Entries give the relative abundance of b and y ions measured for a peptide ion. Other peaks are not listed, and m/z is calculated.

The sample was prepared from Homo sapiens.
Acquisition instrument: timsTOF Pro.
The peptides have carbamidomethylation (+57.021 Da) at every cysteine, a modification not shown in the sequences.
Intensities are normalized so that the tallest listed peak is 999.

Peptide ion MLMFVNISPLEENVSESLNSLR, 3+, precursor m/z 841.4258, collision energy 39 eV
245.132	478	b2
376.172	485	b3
409.722	999	y7++
622.309	350	b5
688.836	571	y12++
689.394	485	y6
736.352	663	b6
793.905	678	y14++
818.437	278	y7
837.421	635	y15++
849.436	392	b7
905.469	564	y8
1004.537	749	y9
1033.521	357	b9
1074.053	450	y19++
1118.580	450	y10
1146.605	392	b10

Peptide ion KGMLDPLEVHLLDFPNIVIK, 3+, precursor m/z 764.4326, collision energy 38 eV
260.197	235	y2
359.265	168	y3
430.248	240	b4
442.731	187	b8++
472.349	178	y4
545.275	369	b5
560.795	999	b10++
586.392	212	y5
617.337	381	b11++
654.887	196	y11++
673.879	291	b12++
683.445	182	y6
704.422	245	y12++
731.392	542	b13++
755.412	118	b7
768.943	242	y13++
804.926	208	b14++
830.513	189	y7
874.011	258	y15++
884.455	182	b8
910.474	418	b16++
931.525	233	y16++
945.540	131	y8
967.016	286	b17++
983.523	249	b9
1016.550	175	b18++
1053.587	201	y18++
1058.625	166	y9
1082.098	265	y19++
1120.582	145	b10
1171.708	217	y10

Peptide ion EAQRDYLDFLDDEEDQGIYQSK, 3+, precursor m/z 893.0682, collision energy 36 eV
234.145	380	y2
362.203	338	y3
469.733	468	y8++
485.247	406	b4
525.267	349	y4
569.762	656	b9++
598.775	567	y10++
638.351	437	y5
683.817	838	b11++
695.372	370	y6
741.331	494	b12++
763.337	380	b6
805.852	603	b13++
843.878	999	y14++
870.373	375	b14++
876.421	411	b7
938.458	375	y8
991.448	276	b8
991.916	416	b16++
1020.427	323	b17++
1067.500	229	y9
1138.516	99	b9
1196.543	385	y10
1251.600	255	b10
1311.570	47	y11
1366.627	291	b11
1426.597	297	y12

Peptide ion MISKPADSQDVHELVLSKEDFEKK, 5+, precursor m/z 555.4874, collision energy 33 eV
275.208	400	y2
551.319	260	y4
562.303	999	y9++
666.346	626	y5
743.376	333	b7
776.377	333	b14++
795.388	573	y6
1010.515	513	y8
1016.023	420	y17++
1123.599	373	y9

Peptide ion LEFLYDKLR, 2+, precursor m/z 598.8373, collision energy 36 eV
243.134	559	b2
390.202	413	b3
416.298	364	y3
531.325	679	y4
666.350	391	b5
694.388	472	y5
807.472	999	y6
954.541	456	y7
1083.583	331	y8

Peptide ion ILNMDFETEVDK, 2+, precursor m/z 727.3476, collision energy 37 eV
341.218	674	b3
591.298	202	y5
867.409	165	y7
982.436	178	y8
1113.477	74	y9
1227.520	999	y10
1340.604	270	y11